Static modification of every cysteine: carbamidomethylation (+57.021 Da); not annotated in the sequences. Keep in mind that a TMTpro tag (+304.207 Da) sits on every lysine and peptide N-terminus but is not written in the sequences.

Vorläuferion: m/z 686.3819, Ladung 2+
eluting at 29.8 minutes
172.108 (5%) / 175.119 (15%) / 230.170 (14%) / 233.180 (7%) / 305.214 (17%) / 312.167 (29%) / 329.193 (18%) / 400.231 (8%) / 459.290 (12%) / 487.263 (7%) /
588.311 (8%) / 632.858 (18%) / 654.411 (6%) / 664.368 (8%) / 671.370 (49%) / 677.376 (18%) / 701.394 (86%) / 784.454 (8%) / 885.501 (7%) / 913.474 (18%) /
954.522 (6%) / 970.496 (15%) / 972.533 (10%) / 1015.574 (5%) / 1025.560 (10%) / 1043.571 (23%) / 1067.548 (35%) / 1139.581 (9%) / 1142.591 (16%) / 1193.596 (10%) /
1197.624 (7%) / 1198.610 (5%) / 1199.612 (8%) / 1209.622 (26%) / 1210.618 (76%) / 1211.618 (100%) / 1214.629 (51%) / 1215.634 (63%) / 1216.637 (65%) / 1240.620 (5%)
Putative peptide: PGPDLTSAPGR (near certain)
PTMs: only the fixed ones
Bonds covered: 8 of 10
Taxon: Mus musculus
Precursor neutral mass: 1370.749 Da
Assignments:
m/z 175.119: y(1)
m/z 329.193: y(3)
m/z 400.231: y(4)
m/z 487.263: y(5)
m/z 588.311: y(6)
m/z 701.394: y(7)
m/z 913.474: y(9)
m/z 970.496: y(10)
m/z 459.290: b(2)
m/z 671.370: b(4)
m/z 784.454: b(5)
m/z 885.501: b(6)
m/z 972.533: b(7)
m/z 1043.571: b(8)
m/z 312.167: y(3)-NH3
m/z 954.522: b(7)-H2O
m/z 1025.560: b(8)-H2O
m/z 1015.574: a(8)
m/z 677.376: precursor-H2O²⁺
m/z 305.214: cleaved tag

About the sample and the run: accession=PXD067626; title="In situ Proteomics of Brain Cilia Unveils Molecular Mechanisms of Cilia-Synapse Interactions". Taxon: Mus musculus. Sample details: extract: streptavidin-enriched biotinylated proteins; fraction: fraction 7. Proteins were digested with trypsin. Frag. method: HCD.